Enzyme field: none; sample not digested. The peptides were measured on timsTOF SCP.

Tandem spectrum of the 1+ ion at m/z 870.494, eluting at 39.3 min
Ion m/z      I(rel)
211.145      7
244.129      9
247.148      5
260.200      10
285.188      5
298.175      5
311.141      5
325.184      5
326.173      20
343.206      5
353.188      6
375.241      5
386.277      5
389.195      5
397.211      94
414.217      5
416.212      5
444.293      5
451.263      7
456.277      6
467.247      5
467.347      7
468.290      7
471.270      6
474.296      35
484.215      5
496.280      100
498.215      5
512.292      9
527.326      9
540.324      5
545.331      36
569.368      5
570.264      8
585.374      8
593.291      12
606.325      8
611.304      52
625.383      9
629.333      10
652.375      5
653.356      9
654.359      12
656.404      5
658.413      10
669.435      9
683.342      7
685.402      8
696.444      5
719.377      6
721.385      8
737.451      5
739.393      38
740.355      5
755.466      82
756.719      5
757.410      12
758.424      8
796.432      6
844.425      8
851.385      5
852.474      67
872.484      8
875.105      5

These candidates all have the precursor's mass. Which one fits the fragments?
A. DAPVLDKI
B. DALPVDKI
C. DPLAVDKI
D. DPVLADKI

C, namely DPLAVDKI.

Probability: 99%
Peak identities: 211.145 (int PL) | 244.129 (int DK) | 260.200 (y2) | 298.175 (a3) | 326.173 (b3) | 397.211 (b4) | 456.277 (y4-H2O) | 468.290 (a5) | 474.296 (y4) | 496.280 (b5) | 527.326 (y5-H2O) | 545.331 (y5) | 593.291 (b6-H2O) | 611.304 (b6) | 658.413 (y6) | 721.385 (b7-H2O) | 737.451 (y7-H2O) | 739.393 (b7) | 755.466 (y7) | 852.474 (prec-H2O)